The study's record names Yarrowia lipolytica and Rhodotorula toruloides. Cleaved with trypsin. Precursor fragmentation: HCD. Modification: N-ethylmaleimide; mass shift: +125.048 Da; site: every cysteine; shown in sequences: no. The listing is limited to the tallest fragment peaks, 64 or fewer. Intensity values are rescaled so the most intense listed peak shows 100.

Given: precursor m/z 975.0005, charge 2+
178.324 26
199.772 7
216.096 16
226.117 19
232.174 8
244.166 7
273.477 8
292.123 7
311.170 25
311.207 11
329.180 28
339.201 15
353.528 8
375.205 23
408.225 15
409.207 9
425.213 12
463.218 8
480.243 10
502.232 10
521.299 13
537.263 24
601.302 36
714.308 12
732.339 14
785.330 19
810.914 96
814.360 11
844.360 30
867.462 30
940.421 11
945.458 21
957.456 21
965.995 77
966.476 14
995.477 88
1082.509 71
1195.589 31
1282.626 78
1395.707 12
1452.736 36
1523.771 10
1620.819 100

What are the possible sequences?
QSLPAGLSLSPLASSDYSR (prob. 99%)

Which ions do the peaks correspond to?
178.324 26 n/a
199.772 7 n/a
216.096 16 b2
226.117 19 int(PAG)
232.174 8 n/a
244.166 7 n/a
273.477 8 n/a
292.123 7 n/a
311.170 25 b3-18
311.207 11 n/a
329.180 28 b3
339.201 15 int(LPAG)
353.528 8 n/a
375.205 23 n/a
408.225 15 b4-18
409.207 9 b4-17
425.213 12 y3
463.218 8 n/a
480.243 10 b5-17
502.232 10 n/a
521.299 13 n/a
537.263 24 b6-17
601.302 36 n/a
714.308 12 y6
732.339 14 n/a
785.330 19 y7
810.914 96 y16(2+)
814.360 11 n/a
844.360 30 n/a
867.462 30 y17(2+)
940.421 11 n/a
945.458 21 n/a
957.456 21 n/a
965.995 77 p-18(2+)
966.476 14 p-17(2+)
995.477 88 y9
1082.509 71 y10
1195.589 31 y11
1282.626 78 y12
1395.707 12 y13
1452.736 36 y14
1523.771 10 y15
1620.819 100 y16

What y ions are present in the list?
y3, y6, y7, y9, y10, y11, y12, y13, y14, y15, y16 and y17.

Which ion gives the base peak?
m/z 1620.819 is labelled y16, which refers to the last 16 residues (PAGLSLSPLASSDYSR), charge 1+.